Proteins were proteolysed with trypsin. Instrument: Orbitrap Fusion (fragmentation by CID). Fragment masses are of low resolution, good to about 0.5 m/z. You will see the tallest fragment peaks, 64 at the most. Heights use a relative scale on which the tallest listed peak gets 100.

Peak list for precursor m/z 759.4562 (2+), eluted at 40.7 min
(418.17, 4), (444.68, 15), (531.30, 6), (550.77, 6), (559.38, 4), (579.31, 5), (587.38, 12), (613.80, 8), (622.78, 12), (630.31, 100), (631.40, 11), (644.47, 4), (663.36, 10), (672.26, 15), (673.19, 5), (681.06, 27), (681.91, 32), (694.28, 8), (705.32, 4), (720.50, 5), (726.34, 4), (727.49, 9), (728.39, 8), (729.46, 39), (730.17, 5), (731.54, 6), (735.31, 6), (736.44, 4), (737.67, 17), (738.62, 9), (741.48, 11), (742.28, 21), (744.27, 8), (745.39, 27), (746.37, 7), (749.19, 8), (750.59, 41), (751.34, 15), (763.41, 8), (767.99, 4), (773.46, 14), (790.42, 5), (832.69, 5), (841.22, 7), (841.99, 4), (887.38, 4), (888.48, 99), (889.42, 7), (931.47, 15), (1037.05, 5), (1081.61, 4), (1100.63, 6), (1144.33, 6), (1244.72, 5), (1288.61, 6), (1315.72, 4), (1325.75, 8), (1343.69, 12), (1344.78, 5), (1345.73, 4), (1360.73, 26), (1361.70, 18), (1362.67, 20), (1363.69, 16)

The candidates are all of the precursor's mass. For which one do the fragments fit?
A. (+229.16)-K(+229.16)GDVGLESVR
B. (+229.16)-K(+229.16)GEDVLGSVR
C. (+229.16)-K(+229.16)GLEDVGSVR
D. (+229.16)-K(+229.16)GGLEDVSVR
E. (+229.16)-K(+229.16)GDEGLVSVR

Option: B; peptide: (+229.16)-K(+229.16)GEDVLGSVR. Looking at matched b and y ions, we get 8 for A, 16 for B, 11 for C, 8 for D and 10 for E.

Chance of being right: 99%
What each peak is:
- 630.31: y(6)
- 888.48: b(4)
- 750.59: precursor-H2O++
- 745.39: y(7)
- 931.47: y(9)
- 773.46: b(3)
- 587.38: b(1)
- 1343.69: b(9)
- 631.40: y(6) isotope
- 1325.75: b(9)-H2O
- 889.42: b(4) isotope
- 746.37: y(7) isotope
- 531.30: y(5)
- 1100.63: b(6)
- 1344.78: b(9) isotope
- 1244.72: b(8)
- 559.38: a(1)
- 644.47: b(2)
- 418.17: y(4)